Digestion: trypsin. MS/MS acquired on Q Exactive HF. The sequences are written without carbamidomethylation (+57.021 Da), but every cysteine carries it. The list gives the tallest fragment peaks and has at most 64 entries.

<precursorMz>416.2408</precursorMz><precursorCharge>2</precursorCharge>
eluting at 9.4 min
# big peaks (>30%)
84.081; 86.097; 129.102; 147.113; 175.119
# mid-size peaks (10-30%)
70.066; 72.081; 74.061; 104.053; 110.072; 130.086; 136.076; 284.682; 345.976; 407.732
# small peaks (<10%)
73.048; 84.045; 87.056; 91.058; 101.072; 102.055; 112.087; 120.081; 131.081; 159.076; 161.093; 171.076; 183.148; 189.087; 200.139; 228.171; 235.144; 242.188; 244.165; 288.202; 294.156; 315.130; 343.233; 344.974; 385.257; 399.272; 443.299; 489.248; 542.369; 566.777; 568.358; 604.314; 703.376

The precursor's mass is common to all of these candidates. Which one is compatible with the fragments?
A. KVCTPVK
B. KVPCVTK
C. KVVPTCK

A = KVCTPVK.

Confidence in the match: 0.95
Peak identities:
70.066  imm(P)
72.081  imm(V)
74.061  imm(T)
84.081  imm(K-17)
129.102  y1-18
130.086  y1-17
147.113  y1
228.171  b2
343.233  y3
407.732  prec-17^2
489.248  b4
604.314  y5
703.376  y6